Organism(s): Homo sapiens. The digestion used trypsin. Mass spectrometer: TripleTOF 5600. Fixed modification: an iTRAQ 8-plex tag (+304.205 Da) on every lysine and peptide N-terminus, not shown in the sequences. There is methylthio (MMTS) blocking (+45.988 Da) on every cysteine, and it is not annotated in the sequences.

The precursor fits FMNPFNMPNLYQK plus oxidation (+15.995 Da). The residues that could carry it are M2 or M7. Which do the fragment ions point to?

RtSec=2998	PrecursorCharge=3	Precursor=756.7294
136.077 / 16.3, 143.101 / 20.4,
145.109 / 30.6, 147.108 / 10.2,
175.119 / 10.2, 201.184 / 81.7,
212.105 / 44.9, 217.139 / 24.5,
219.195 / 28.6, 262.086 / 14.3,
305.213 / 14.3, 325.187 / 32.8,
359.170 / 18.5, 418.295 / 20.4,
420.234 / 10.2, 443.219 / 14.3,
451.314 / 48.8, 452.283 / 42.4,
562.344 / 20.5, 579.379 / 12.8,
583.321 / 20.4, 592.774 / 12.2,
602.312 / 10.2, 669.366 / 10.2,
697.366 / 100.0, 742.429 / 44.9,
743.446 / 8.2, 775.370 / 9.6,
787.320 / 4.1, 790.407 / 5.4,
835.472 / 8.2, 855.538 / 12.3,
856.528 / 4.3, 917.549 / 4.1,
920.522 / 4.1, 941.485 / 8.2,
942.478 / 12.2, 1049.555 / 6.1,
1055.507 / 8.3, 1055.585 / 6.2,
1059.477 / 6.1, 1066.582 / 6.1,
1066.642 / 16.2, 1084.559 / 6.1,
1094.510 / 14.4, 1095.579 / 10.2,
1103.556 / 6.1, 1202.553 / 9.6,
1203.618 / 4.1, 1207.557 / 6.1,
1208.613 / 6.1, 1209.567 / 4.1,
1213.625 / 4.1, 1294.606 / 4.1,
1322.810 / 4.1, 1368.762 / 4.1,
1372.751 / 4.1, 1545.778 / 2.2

Site assignment: M7 (FMNPFNM(+15.99)PNLYQK). Judged by b2 at 583.321, b3 at 697.366 and b5 at 941.485, the fit is to M7 and not to M2.

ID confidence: 99%
Peak identities: 697.366 -> b3, 451.314 -> y1, 742.429 -> y3, 452.283 -> b1, 325.187 -> int(PNL), 562.344 -> y2-NH3, 583.321 -> b2, 359.170 -> int(NPF), 136.077 -> Imm-Y, 305.213 -> cleaved tag, 579.379 -> y2, 855.538 -> y4, 669.366 -> a3, 1202.553 -> b7, 941.485 -> b5